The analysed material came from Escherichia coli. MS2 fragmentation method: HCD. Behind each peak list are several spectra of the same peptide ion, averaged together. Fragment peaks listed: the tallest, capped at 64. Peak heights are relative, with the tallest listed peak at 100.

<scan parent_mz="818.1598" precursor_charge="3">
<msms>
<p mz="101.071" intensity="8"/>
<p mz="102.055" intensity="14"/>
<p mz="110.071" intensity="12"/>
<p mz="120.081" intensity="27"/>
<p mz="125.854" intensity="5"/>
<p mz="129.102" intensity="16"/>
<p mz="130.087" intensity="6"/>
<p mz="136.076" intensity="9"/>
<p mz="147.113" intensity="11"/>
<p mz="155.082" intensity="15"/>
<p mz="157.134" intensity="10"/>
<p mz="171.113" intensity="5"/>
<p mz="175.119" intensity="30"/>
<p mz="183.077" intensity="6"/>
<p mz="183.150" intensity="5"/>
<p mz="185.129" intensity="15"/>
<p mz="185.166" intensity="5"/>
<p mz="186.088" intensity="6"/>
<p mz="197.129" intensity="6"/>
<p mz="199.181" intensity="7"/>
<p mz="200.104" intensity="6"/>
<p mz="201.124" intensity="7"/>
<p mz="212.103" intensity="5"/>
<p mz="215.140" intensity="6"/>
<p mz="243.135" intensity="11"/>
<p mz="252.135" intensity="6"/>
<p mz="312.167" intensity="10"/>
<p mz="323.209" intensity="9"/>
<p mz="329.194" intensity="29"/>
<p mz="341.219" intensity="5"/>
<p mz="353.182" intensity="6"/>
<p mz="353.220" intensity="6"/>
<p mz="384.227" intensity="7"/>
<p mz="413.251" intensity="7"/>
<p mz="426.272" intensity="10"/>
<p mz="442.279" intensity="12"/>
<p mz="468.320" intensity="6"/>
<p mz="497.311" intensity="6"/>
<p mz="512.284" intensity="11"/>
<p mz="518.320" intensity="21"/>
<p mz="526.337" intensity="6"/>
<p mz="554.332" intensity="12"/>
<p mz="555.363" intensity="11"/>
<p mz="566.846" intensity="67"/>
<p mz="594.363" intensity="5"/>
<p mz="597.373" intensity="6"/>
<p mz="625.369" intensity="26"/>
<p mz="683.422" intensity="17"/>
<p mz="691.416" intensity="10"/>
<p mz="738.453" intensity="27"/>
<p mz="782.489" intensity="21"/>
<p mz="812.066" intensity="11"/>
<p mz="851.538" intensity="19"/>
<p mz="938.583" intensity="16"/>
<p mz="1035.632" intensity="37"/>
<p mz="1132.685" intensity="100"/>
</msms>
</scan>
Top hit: IAAQGIAILLEAGVPPGVVQLLPGR
Reliability: 99%
Runners-up: -
PTMs: none; Chemical formula: C113H194N30O30; Calculated mass: 2451.4577 Da; Backbone bonds with an ion: 15 of 24; Protein: Bifunctional protein PutA (putA, P09546)
What each peak is:
| m/z | ion |
|---|---|
| 175.119 | y1 |
| 329.194 | y3 |
| 442.279 | y4 |
| 555.363 | y5 |
| 683.422 | y6 |
| 782.489 | y7 |
| 938.583 | y9 |
| 1035.632 | y10 |
| 518.320 | y10 2+ |
| 1132.685 | y11 |
| 566.846 | y11 2+ |
| 185.129 | b2 |
| 384.227 | b4 |
| 554.332 | b6 |
| 625.369 | b7 |
| 738.453 | b8 |
| 851.538 | b9 |
| 312.167 | y3-NH3 |
| 157.134 | a2 |
| 526.337 | a6 |
| 597.373 | a7 |
| 155.082 | int. PG |
| 171.113 | int. GI |
| 186.088 | int. QG |
| 197.129 | int. VP |
| 200.104 | int. AQ |
| 215.140 | int. LE-CO |
| 243.135 | int. LE |
| 252.135 | int. PPG |
| 341.219 | int. VQL |
| 353.220 | int. PGVV |
| 594.363 | int. PGVVQL |
| 101.071 | immonium Q |
| 102.055 | immonium E |